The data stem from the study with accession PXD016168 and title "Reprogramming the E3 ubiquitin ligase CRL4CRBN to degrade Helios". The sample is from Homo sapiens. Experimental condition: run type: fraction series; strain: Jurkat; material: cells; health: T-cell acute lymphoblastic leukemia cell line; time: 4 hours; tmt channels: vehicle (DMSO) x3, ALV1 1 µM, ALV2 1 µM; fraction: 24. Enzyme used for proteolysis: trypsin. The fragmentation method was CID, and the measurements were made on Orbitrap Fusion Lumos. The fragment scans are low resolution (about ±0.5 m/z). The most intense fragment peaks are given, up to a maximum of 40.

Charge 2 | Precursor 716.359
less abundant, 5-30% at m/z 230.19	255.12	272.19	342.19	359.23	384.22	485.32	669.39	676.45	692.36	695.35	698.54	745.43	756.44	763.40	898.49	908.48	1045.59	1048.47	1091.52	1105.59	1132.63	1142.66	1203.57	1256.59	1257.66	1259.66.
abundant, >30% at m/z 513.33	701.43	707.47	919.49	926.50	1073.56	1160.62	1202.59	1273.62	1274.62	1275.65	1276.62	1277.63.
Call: [+229.1629]-PGEYSYFSPR
Chance of being right: 0.99
Calculated monoisotopic mass: 1430.7033 Da
Explained intensity: 56%
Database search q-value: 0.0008
Observed mass: 1430.703 Da
Annotation:
255.12: y2-NH3
272.19: y2
342.19: y3-NH3
359.23: y3
384.22: b2
485.32: a3
513.33: b3
669.39: y5
676.45: b4
707.47: precursor-H2O++
745.43: b5-H2O
756.44: y6
763.40: b5
898.49: a6
908.48: b6-H2O
919.49: y7
926.50: b6
1045.59: a7
1048.47: y8
1073.56: b7
1105.59: y9
1132.63: a8
1142.66: b8-H2O
1160.62: b8
1257.66: b9